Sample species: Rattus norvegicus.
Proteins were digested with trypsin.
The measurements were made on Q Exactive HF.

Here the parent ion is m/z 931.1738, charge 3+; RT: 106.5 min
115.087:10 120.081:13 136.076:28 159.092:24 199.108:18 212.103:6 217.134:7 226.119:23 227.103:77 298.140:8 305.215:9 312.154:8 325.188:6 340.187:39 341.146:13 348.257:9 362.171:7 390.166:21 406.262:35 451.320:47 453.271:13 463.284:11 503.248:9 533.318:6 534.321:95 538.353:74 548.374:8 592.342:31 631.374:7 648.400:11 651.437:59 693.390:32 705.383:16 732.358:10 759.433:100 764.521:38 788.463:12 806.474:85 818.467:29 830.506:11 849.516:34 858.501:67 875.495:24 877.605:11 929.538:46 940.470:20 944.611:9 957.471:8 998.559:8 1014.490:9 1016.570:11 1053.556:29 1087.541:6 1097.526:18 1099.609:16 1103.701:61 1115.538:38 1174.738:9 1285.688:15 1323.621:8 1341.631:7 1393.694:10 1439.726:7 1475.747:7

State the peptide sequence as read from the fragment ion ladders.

The precursor m/z of 931.1738 at charge 3+ translates to a neutral mass of 2790.500 Da.

y series, read from the C-terminus, starting from water plus a proton (19.018):
y1 451.320: +432.302 = K(+304.21)
y2 538.353: +87.033 = S
y3 651.437: +113.084 = L/I
y4 764.521: +113.084 = L/I
y5 877.605: +113.084 = L/I
y7 1103.701: +226.096 = a gap consistent with E + P
y8 1174.738: +71.037 = A
The last y ion falls 1616.77 short of MH+, which corresponds to unidentified residues

The b series is read from the N-terminus and starts from a proton (1.007):
b1 406.262: +405.255 = T with the terminal +304.21
b2 592.342: +186.080 = W
b3 693.390: +101.048 = T
b4 806.474: +113.084 = L/I
b5 957.471: +150.997 = C(+47.98)
b6 1014.490: +57.019 = G
b7 1115.538: +101.048 = T
b9 1341.631: +226.093 = a gap consistent with E + P

b 1341.631 plus y 1174.738 differs from the neutral mass plus two protons by 276.15 = a gap consistent with L/I + Y

So far the sequence reads (tmtpro)-TWTLC(triox)GT(226.093 Da)(276.15 Da)A(226.096 Da)LLLSK(tmtpro), with masses in place of the unread parts. Read L as L or I.

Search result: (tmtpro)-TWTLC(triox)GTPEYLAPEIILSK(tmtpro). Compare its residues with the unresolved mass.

PE weighs 226.095, for the gap of 226.093.
YL weighs 276.147, for the gap of 276.15.
PE weighs 226.095, for the gap of 226.096.
Its calculated mass is 2790.501 Da, and the precursor gives 2790.500.

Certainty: 90%
Marked peaks: 136.08 (immonium Y), 159.09 (immonium W), 199.11 (internal TP), 227.10 (internal PE), 298.14 (internal APE), 305.22 (cleaved tag), 340.19 (internal PEI), 390.17 (internal PEY), 406.26 (b1), 451.32 (y1), 453.27 (internal PEII), 503.25 (internal PEYL), 538.35 (y2), 592.34 (b2), 651.44 (y3), 693.39 (b3), 764.52 (y4), 788.46 (b4-H2O), 806.47 (b4), 877.61 (y5), 957.47 (b5), 1014.49 (b6), 1087.54 (a7), 1097.53 (b7-H2O), 1103.70 (y7), 1115.54 (b7), 1174.74 (y8), 1323.62 (b9-H2O), 1341.63 (b9)